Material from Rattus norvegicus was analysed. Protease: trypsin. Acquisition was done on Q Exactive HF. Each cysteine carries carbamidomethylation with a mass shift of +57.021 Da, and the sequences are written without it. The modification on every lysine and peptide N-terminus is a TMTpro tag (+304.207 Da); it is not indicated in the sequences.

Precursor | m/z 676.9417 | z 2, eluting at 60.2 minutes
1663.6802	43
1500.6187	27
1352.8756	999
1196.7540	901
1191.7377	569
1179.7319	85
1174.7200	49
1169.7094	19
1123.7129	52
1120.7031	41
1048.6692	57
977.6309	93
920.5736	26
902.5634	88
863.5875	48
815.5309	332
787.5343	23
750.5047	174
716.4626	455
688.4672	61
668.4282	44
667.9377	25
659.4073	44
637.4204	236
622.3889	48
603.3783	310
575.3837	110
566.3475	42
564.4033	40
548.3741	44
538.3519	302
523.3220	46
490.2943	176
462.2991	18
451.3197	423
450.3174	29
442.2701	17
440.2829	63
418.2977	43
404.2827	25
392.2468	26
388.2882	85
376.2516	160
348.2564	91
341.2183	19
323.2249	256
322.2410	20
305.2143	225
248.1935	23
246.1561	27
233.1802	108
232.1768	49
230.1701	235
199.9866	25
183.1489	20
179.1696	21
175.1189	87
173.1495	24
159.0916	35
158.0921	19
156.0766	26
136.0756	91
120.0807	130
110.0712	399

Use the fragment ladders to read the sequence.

The neutral mass of the precursor (m/z 676.9417, 2+) is 1351.869 Da.

The y ions, taken from the C-terminus, build up from water plus a proton (19.018):
y1 451.3197: +432.3019 = K(+304.21)
y2 538.3519: +87.0322 = S
y3 637.4204: +99.0685 = V
y4 750.5047: +113.0843 = L/I
y5 863.5875: +113.0828 = L/I
y6 977.6309: +114.0434 = N
Step from the last y ion to MH+: 375.25 = A with the terminal +304.21

Stepping through the b ions from the N-terminus, beginning from a proton (1.007):
b1 376.2516: +375.2443 = A with the terminal +304.21
b2 490.2943: +114.0427 = N
b3 603.3783: +113.0840 = L/I
b4 716.4626: +113.0843 = L/I
b5 815.5309: +99.0683 = V
b6 902.5634: +87.0325 = S
MH+ less water exceeds the last b ion by 432.30, corresponding to K(+304.21)

The spectrum matches ANLLVSK, whose calculated mass is 1351.868 Da. The steps do not tell L from I, so the letters chosen there are not shown by the ladders.

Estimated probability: 99%
Peak labels: 451.3197: y1+, 538.3519: y2+, 637.4204: y3+, 750.5047: y4+, 863.5875: y5+, 977.6309: y6+, 376.2516: b1+, 490.2943: b2+, 603.3783: b3+, 716.4626: b4+, 815.5309: b5+, 902.5634: b6+, 348.2564: a1+, 462.2991: a2+, 575.3837: a3+, 688.4672: a4+, 787.5343: a5+, 667.9377: prec-H2O++, 668.4282: prec-NH3++, 1352.8756: prec+, 341.2183: int. NLL, 305.2143: intact tag